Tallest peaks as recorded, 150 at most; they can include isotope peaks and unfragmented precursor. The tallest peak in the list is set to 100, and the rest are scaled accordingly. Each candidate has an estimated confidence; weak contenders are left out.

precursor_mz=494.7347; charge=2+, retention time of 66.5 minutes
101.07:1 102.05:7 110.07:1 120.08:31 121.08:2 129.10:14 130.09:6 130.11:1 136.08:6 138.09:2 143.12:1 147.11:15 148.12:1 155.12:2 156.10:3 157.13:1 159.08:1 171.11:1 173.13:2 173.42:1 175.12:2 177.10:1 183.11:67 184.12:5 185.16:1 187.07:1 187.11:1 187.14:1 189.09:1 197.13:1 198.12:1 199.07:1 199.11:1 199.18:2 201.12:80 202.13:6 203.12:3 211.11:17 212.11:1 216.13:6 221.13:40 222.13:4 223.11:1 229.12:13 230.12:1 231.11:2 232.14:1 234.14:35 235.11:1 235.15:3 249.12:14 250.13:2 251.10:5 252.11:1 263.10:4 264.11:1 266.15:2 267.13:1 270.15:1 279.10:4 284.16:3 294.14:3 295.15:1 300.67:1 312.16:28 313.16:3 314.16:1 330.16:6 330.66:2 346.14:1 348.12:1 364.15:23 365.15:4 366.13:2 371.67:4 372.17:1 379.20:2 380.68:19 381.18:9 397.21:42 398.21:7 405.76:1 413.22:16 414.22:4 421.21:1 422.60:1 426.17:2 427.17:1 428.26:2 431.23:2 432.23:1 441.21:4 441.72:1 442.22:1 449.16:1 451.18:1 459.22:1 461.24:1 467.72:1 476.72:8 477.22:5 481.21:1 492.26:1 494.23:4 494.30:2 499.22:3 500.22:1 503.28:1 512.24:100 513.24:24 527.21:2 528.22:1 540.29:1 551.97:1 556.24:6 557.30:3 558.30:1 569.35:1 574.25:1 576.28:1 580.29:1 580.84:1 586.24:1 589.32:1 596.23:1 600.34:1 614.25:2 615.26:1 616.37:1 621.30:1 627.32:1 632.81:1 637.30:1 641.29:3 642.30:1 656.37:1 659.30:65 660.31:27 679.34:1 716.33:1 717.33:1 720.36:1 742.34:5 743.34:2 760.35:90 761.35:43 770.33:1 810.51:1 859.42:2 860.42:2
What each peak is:
147.11 y1
234.14 y2
397.21 y3
512.24 y4
659.30 y5
330.16 y5++
760.35 y6
380.68 y6++
859.42 y7
229.12 b2
129.10 y1-H2O
130.09 y1-NH3
216.13 y2-H2O
379.20 y3-H2O
641.29 y5-H2O
742.34 y6-H2O
371.67 y6-H2O++
421.21 y7-H2O++
211.11 b2-H2O
312.16 b3-H2O
459.22 b4-H2O
574.25 b5-H2O
102.05 a1
201.12 a2
221.13 internal TF-CO
223.11 internal YS-CO
231.11 internal TF-H2O
235.11 internal FD-CO
249.12 internal TF
251.10 internal YS
263.10 internal FD
279.10 internal DY
346.14 internal TFD-H2O
348.12 internal DYS-H2O
364.15 internal TFD
366.13 internal DYS
426.17 internal FDY
527.21 internal TFDY
120.08 imm. F
136.08 imm. Y
121.08 imm. F iso1
130.11 y1-H2O iso1
148.12 y1 iso1
202.13 a2 iso1
212.11 b2-H2O iso1
222.13 internal TF-CO iso1
230.12 b2 iso1
235.15 y2 iso1
250.13 internal TF iso1
252.11 internal YS iso1
264.11 internal FD iso1
313.16 b3-H2O iso1
314.16 b3-H2O iso2
330.66 y5++ iso1
365.15 internal TFD iso1
372.17 y6-H2O++ iso1
381.18 y6++ iso1
398.21 y3 iso1
427.17 internal FDY iso1
513.24 y4 iso1
642.30 y5-H2O iso1
660.31 y5 iso1
743.34 y6-H2O iso1
761.35 y6 iso1
860.42 y7 iso1
Peptide: EVTFDYSK 0.99
Mods: none; Calculated mass: 987.4549 Da; Explained intensity: 80%; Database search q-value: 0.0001; Precursor neutral mass: 987.455 Da

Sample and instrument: Recorded for this sample: material: cell lysate; treatment: vehicle (DMSO); time: 4 h. For digestion, trypsin was used. The peptides were measured on Orbitrap Fusion.